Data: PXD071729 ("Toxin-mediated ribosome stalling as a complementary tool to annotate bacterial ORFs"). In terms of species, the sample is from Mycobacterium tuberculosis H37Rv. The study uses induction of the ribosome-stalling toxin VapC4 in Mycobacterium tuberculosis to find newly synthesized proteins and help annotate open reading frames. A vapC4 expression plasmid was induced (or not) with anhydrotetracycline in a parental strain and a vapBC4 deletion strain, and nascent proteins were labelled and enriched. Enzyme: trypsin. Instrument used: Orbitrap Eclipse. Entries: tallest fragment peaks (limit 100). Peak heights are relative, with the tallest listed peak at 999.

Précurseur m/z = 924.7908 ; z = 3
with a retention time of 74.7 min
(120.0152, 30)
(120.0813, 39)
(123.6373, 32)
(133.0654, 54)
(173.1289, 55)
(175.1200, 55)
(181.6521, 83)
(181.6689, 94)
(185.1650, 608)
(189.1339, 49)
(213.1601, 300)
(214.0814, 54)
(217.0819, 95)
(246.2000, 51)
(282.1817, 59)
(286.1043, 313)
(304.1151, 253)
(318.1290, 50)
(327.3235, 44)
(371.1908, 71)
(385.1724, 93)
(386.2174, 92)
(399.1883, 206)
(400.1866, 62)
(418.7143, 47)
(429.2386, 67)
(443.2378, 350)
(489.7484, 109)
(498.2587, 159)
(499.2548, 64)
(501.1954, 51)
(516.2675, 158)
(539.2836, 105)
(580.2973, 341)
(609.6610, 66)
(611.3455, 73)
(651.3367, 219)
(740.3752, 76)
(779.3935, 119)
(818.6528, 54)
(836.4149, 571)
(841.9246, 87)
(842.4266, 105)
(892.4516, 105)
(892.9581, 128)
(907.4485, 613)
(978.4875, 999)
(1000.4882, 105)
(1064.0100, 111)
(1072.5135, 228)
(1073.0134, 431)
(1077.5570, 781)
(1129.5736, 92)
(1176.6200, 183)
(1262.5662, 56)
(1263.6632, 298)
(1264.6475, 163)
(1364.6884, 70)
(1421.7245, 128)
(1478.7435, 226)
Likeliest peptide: VITDSIGSSETGFGGTSVVAAGQAHGGGPR (prob. 0.99)
Molecular formula: C116H186N36O43; Explained intensity: 84%; Protein match: Medium/long-chain-fatty-acid--CoA/3-oxocholest-4-en-26-oate--CoA ligase (fadD19, P9WQ51); Position in protein: 325-354; Organism: Mycobacterium tuberculosis; Precursor neutral mass: 2771.351 Da; Residues the ladder does not order: V1-I2, T3-D4, G7-S8, S9-E10, G12-F13, G27-P29
Annotated peaks:
175.1200  y1
386.2174  y4
443.2378  y5
580.2973  y6
651.3367  y7
779.3935  y8
836.4149  y9
418.7143  y9^2
907.4485  y10
978.4875  y11
489.7484  y11^2
1077.5570  y12
539.2836  y12^2
1176.6200  y13
1263.6632  y14
1364.6884  y15
1421.7245  y16
1478.7435  y17
841.9246  y19^2
892.4516  y20^2
1000.4882  y22^2
1072.5135  y24^2
213.1601  b2
429.2386  b4
516.2675  b5
1064.0100  y24-NH3^2
498.2587  b5-H2O
611.3455  b6-H2O
842.4266  b9-H2O
185.1650  a2
217.0819  int. TD
286.1043  int. TDS-H2O
304.1151  int. TDS
318.1290  int. SET
120.0813  immonium F
892.9581  y20^2+i
1073.0134  y24^2+i